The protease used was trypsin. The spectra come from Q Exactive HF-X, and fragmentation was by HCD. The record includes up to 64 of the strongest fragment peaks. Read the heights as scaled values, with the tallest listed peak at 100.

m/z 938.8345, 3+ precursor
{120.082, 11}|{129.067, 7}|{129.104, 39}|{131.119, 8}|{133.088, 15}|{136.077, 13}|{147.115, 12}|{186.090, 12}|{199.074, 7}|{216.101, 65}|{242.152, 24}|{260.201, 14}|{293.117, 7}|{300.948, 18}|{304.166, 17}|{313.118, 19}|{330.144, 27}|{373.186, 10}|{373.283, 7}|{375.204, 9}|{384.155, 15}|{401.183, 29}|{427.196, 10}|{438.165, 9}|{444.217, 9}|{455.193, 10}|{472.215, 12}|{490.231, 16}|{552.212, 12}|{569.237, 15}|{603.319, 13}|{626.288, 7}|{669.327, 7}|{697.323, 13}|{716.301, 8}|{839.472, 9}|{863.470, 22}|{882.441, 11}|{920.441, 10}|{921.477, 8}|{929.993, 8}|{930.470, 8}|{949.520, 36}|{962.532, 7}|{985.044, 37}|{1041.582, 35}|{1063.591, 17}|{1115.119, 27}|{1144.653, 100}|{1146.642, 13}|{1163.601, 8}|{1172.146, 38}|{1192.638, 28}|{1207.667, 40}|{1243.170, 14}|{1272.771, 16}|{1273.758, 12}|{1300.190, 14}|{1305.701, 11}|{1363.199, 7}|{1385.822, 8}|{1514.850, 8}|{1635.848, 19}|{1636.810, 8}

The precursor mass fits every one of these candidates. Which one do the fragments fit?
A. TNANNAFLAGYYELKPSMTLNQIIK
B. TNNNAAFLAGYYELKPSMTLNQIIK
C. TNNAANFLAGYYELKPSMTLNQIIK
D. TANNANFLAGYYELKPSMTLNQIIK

It is C, TNNAANFLAGYYELKPSMTLNQIIK. Number of matched b and y ions: 14 for A, 15 for B, 18 for C and 14 for D.

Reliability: high, 99%
Annotation: 120.08 -> imm F | 129.07 -> internal AG | 129.10 -> y1-H2O | 136.08 -> imm Y | 147.12 -> y1 | 186.09 -> internal NA | 199.07 -> b2-NH3 | 216.10 -> b2 | 242.15 -> internal QI | 260.20 -> y2 | 293.12 -> internal YE | 313.12 -> b3-NH3 | 330.14 -> b3 | 373.19 -> a4 | 373.28 -> y3 | 375.20 -> internal NFL | 384.16 -> b4-NH3 | 401.18 -> b4 | 455.19 -> b5-NH3 | 472.22 -> b5 | 569.24 -> b6-NH3 | 716.30 -> b7-NH3 | 839.47 -> y14^2+ | 949.52 -> y16^2+ | 985.04 -> y17^2+ | 1041.58 -> y18^2+ | 1115.12 -> y19^2+ | 1144.65 -> y10 | 1163.60 -> y20-NH3^2+ | 1172.15 -> y20^2+ | 1207.67 -> y21^2+ | 1243.17 -> y22^2+ | 1272.77 -> y11 | 1300.19 -> y23^2+ | 1385.82 -> y12 | 1514.85 -> y13